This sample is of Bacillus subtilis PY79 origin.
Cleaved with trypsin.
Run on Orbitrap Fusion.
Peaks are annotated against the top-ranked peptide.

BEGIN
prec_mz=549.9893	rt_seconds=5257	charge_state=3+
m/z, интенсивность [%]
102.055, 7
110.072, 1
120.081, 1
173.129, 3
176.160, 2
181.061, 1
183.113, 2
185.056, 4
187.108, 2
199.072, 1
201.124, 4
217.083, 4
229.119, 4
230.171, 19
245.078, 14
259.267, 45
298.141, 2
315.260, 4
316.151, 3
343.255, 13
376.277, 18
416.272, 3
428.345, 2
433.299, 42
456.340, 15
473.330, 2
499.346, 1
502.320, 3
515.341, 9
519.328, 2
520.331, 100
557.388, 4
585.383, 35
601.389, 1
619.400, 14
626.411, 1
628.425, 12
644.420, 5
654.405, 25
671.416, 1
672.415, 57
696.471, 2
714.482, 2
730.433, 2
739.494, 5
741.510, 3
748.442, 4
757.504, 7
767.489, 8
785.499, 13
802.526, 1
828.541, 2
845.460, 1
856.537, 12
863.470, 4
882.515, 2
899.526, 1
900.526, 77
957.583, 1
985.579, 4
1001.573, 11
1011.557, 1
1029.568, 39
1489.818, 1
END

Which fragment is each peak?
| m/z | ion |
|---|---|
| 376.277 | y1 +K[+229.1629] |
| 433.299 | y2 +G |
| 520.331 | y3 +S |
| 619.400 | y4 +V |
| 748.442 | y5 +E |
| 863.470 | y6 +D |
| 343.255 | b1 +[+229.1629]-L |
| 456.340 | b2 +L |
| 585.383 | b3 +E |
| 672.415 | b4 +S |
| 785.499 | b5 +I |
| 900.526 | b6 +D |
| 1029.568 | b7 +E |
| 416.272 | y2-NH3 |
| 502.320 | y3-H2O |
| 601.389 | y4-H2O |
| 730.433 | y5-H2O |
| 845.460 | y6-H2O |
| 654.405 | b4-H2O |
| 767.489 | b5-H2O |
| 882.515 | b6-H2O |
| 1011.557 | b7-H2O |
| 315.260 | a1 |
| 428.345 | a2 |
| 557.388 | a3 |
| 644.420 | a4 |
| 757.504 | a5 |
| 1001.573 | a7 |
| 173.129 | internal SI-CO |
| 183.113 | internal SI-H2O |
| 187.108 | internal VS |
| 199.072 | internal ES-H2O |
| 201.124 | internal SI |
| 217.083 | internal ES |
| 229.119 | internal ID |
| 245.078 | internal DE |
| 298.141 | internal SID-H2O |
| 316.151 | internal SID |
| 102.055 | E immonium |
| 230.171 | cleaved tag |

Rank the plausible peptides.
[+229.1629]-LLESIDEVSGK[+229.1629]
Match confidence: firm

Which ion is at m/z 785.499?
That peak, m/z 785.499, is b5: the first 5 residues (LLESI), charge 1+.

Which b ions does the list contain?
b1, b2, b3, b4, b5, b6 and b7.

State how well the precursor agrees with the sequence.
The error is -2.2 ppm relative to the theoretical m/z of 549.9905.

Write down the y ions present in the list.
y1, y2, y3, y4, y5 and y6.